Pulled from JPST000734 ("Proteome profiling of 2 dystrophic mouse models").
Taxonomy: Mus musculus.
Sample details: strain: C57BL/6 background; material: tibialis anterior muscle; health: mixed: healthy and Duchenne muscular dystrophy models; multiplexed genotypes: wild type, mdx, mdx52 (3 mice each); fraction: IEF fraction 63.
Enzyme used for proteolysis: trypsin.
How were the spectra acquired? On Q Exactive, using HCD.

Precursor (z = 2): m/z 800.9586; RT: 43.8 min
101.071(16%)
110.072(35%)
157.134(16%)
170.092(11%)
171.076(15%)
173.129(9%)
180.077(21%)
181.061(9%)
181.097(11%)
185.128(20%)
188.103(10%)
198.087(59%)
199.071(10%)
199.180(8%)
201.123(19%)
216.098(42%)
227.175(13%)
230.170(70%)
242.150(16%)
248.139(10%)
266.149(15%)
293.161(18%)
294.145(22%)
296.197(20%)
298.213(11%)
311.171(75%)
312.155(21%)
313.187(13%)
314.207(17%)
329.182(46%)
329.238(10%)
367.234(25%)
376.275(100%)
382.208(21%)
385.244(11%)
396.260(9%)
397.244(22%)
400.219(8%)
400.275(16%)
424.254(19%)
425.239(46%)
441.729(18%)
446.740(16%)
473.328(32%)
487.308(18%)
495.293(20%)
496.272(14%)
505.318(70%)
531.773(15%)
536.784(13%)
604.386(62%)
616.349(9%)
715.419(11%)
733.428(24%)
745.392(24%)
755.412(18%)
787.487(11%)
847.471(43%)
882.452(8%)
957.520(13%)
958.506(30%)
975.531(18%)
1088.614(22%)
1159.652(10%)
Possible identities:
- QSILAIQNEVEK(+229.16) 0.99
Mods: a TMT 6/10/11-plex tag on K12
Formula: C67[13C]4H122N17[15N]O23
Calculated mass: 1599.9035 Da
Mass error: -0.5 ppm
Intensity explained: 70%
Species: Mus musculus
Precursor neutral mass: 1599.903 Da
Peak identities:
376.28: y1+
505.32: y2+
604.39: y3+
733.43: y4+
847.47: y5+
975.53: y6+
1088.61: y7+
1159.65: y8+
216.10: b2+
329.18: b3+
487.31: y2-H2O+
715.42: y4-H2O+
957.52: y6-H2O+
958.51: y6-NH3+
198.09: b2-H2O+
199.07: b2-NH3+
311.17: b3-H2O+
312.16: b3-NH3+
424.25: b4-H2O+
425.24: b4-NH3+
495.29: b5-H2O+
496.27: b5-NH3+
101.07: a1+
188.10: a2+
157.13: internal LA-CO
173.13: internal SI-CO
185.13: internal LA
199.18: internal IL-CO
201.12: internal SI
227.18: internal IL
242.15: internal IQ
296.20: internal SIL-H2O
298.21: internal ILA
313.19: internal AIQ
314.21: internal SIL
385.24: internal SILA
230.17: tag ion